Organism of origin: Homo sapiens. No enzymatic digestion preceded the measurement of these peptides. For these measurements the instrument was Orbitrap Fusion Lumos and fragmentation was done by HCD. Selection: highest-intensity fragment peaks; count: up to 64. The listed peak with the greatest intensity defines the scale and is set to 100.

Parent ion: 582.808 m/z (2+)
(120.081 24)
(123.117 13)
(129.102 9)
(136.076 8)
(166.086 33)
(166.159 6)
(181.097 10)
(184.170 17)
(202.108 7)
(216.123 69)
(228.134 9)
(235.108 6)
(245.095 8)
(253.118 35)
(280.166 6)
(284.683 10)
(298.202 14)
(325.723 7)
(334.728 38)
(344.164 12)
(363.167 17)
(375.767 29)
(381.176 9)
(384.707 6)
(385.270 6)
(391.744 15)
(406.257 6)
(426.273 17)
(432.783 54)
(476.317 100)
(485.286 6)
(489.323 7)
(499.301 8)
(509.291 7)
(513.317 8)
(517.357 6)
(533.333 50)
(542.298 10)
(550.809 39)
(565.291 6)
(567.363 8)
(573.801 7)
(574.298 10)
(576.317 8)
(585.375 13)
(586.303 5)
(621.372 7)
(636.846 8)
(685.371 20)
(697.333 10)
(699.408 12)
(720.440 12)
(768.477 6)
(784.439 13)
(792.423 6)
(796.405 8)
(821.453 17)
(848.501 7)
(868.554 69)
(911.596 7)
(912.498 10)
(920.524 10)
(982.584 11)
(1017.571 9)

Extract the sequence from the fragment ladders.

Precursor at m/z 582.808 and 2+, hence neutral mass 1163.601 Da.

The y-ion series, read from the C-terminus, with a start of 19.018 (water plus a proton):
y1 166.086: +147.068 = F
y2 253.118: +87.032 = S
y3 381.176: +128.058 = Q
y? 821.453: +440.277 = residues left unassigned
y? 920.524: +99.071 = V
y? 1017.571: +97.047 = P
Gap between the last y ion and the whole peptide (MH+): 147.04 = M(+15.99)

b series, N-terminal end first, starting from the mass of a proton (1.007):
b2 245.095: +244.088 = possibly D + E, or M(+15.99) + P
b3 344.164: +99.069 = V
b5 586.303: +242.139 = possibly E + L/I, or K + N
b6 685.371: +99.068 = V
b7 784.439: +99.068 = V
b8 912.498: +128.059 = Q
Final b -> MH+ less water: 234.10 = possibly A + Y, or F + S, or H + P

These singly charged ions give only part of the sequence: M[Oxidation]PV<242.139>VVQSF.

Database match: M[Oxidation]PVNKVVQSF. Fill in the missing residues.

- NK: calculated 242.138, observed 242.139
Whole peptide: calculated 1163.601 Da, measured 1163.601.

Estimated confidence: confident, 99%
Peak annotations: 120.081: imm. F, 166.086: y1, 181.097: b2-64, 235.108: y2-18, 245.095: b2, 253.118: y2, 280.166: b3-64, 344.164: b3, 363.167: y3-18, 381.176: y3, 509.291: y9^2, 550.809: parent-64^2, 573.801: parent-18^2, 574.298: parent-17^2, 586.303: b5, 621.372: b6-64, 685.371: b6, 720.440: b7-64, 784.439: b7, 821.453: y7, 848.501: b8-64, 912.498: b8, 920.524: y8, 1017.571: y9